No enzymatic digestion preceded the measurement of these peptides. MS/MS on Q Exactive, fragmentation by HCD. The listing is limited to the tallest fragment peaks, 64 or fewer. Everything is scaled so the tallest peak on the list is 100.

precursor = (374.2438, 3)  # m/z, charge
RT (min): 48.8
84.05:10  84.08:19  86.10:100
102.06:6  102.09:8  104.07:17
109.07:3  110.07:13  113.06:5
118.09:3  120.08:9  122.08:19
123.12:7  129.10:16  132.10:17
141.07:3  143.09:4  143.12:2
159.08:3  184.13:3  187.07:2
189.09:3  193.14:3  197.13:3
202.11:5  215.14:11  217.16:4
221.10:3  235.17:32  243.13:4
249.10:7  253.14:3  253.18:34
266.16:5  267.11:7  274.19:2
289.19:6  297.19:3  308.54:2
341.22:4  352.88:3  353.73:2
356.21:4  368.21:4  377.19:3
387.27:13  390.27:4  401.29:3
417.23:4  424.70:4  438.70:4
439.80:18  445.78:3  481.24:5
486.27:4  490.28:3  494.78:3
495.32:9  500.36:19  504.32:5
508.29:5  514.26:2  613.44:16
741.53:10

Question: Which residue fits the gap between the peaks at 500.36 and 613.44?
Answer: Between the peaks lies a gap of 113.08, matching leucine or isoleucine (L/I), for which the residue mass is 113.08.

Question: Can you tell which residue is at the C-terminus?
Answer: Valine (V)

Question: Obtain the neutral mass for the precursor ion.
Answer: That works out to 1119.710 Da: (m/z − 1.00728) × 3.

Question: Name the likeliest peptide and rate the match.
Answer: LEHKIIIRV [99%]

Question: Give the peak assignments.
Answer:
118.09 y1
274.19 y2
387.27 y3
500.36 y4
613.44 y5
741.53 y6
439.80 y7 2+
504.32 y8 2+
243.13 b2
508.29 b4
495.32 y8-H2O 2+
490.28 b4-H2O
215.14 a2
249.10 int. EH-H2O
266.16 int. HK
267.11 int. EH
84.05 immonium E-H2O
84.08 immonium K-NH3
86.10 immonium L/I
102.06 immonium E
110.07 immonium H

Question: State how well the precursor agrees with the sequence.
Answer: theoretical_mz=374.2449; error=-2.9 ppm.